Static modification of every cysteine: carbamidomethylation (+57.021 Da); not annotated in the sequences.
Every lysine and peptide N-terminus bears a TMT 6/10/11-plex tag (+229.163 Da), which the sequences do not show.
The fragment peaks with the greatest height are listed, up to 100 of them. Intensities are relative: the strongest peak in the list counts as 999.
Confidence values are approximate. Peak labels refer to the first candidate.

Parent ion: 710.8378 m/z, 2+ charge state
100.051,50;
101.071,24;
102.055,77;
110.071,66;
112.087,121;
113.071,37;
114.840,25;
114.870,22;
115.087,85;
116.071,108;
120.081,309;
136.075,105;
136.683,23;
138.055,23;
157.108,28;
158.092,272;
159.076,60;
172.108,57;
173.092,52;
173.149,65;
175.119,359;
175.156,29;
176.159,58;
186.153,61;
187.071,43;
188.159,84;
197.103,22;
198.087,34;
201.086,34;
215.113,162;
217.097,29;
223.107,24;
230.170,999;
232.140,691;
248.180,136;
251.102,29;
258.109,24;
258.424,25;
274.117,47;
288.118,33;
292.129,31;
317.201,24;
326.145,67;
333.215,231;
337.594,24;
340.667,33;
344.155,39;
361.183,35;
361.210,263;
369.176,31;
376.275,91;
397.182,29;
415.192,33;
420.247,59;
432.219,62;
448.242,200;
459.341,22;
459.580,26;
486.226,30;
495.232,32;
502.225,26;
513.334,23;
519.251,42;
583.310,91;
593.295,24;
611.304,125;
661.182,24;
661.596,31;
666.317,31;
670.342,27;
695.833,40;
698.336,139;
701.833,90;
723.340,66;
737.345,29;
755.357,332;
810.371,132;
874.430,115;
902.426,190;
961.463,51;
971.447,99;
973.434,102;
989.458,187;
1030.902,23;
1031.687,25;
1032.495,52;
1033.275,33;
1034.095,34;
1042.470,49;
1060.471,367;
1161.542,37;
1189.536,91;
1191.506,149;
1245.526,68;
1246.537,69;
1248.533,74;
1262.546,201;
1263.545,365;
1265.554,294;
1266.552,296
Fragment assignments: 102.055 is imm. E; 112.087 is imm. R-17; 120.081 is imm. F; 136.075 is imm. Y; 157.108 is y1-18; 158.092 is y1-17; 159.076 is int SA; 173.092 is int AE-28; 175.119 is y1; 187.071 is int EG; 201.086 is int AE; 215.113 is y2-17; 223.107 is int SY-28; 230.170 is intact tag; 232.140 is y2; 251.102 is int SY; 258.109 is int AEG; 274.117 is int SGF-18; 288.118 is int SAE; 292.129 is int SGF; 333.215 is a1; 344.155 is y3-17; 361.183 is y3; 361.210 is b1; 415.192 is y4-17; 420.247 is a2; 432.219 is y4; 448.242 is b2; 502.225 is y5-17; 519.251 is y5; 583.310 is a3; 593.295 is b3-18; 611.304 is b3; 666.317 is y6; 670.342 is a4; 698.336 is b4; 701.833 is precursor-18^2+; 723.340 is y7; 737.345 is b5-18; 755.357 is b5; 810.371 is y8; 874.430 is a6; 902.426 is b6; 961.463 is a7; 971.447 is b7-18; 973.434 is y9; 989.458 is b7; 1060.471 is y10; 1161.542 is a9; 1189.536 is b9
Candidates, best first:
- MSYSGFSAEGR	99%
Modifications: only the fixed ones | Formula: C58[13C]4H94N15[15N]O20S | Calculated monoisotopic mass: 1419.6656 Da | Explained intensity: 67% | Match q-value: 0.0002 | Protein match: BRISC complex subunit Abraxas 2 (Abraxas2, Q3TCJ1) | Position in protein: 283-293 | Organism: Mus musculus

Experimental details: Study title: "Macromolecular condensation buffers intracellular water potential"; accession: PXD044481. Source species: Mus musculus. Experimental condition: material: primary lung fibroblasts; tmt channels: control, hypoosmotic, hyperosmotic, low temperature, high temperature (duplicates) mixed in one run. Digest: trypsin. MS instrument: Q Exactive | fragmentation: HCD.